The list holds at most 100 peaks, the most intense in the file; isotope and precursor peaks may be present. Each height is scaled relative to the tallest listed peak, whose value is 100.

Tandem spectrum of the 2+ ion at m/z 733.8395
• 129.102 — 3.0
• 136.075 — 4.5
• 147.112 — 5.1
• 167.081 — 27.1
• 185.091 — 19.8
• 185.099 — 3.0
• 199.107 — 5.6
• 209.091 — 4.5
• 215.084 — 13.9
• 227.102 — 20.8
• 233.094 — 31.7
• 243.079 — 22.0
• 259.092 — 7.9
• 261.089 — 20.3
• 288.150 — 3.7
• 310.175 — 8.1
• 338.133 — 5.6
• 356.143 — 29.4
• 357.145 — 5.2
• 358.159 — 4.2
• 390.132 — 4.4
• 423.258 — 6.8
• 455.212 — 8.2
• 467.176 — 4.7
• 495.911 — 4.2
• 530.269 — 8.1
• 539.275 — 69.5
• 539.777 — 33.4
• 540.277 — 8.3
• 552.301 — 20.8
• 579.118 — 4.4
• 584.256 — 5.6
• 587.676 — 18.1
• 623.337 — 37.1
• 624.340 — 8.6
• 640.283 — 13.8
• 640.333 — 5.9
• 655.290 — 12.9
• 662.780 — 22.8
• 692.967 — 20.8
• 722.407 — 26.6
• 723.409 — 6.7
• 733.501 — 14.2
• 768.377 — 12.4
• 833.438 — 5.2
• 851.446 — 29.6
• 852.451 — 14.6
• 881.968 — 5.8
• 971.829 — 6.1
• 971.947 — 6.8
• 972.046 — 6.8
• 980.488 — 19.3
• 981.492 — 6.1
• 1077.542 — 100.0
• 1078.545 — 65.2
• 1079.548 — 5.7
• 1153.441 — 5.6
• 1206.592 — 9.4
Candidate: EMEPEEVAELYK
Conf.: high
PTMs: none
Precursor error: -0.1 ppm
Intensity explained: 75%
Source protein: Dpy-30 motif-containing protein (SS50377_16446, V6LSQ8)
Residues: 132-143
Species: Spironucleus salmonicida
Precursor neutral mass: 1465.664 Da
Order taken from the database: E1-M2
Ion assignments:
mz,ion
1077.542,y9
539.275,y9²⁺
1078.545,y9 13C
623.337,y5
539.777,y9²⁺ 13C
233.094,a2
851.446,y7
356.143,int. EPE
722.407,y6
243.079,b2-H2O
552.301,y4
227.102,int. EP
261.089,b2
980.488,y8
852.451,y7 13C
655.290,int. PEEVAE
1206.592,y10
624.340,y5 13C
540.277,y9²⁺ 13C2
455.212,int. PEEV
310.175,y2
530.269,y9-H2O²⁺
259.092,int. EE
423.258,y3
723.409,y6 13C
981.492,y8 13C
1079.548,y9 13C2
338.133,int. EPE-H2O
199.107,int. EP-CO
357.145,int. EPE 13C
833.438,y7-H2O
147.112,y1
209.091,int. EP-H2O
136.075,Imm-Y
390.132,b3
358.159,int. EEV
129.102,y1-H2O

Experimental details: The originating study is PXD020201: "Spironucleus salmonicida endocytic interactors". Source species: Spironucleus salmonicida. Recorded for this sample: extract: native anti-HA co-immunoprecipitation eluate. Digested with trypsin. Analysis was carried out on Orbitrap Fusion Lumos.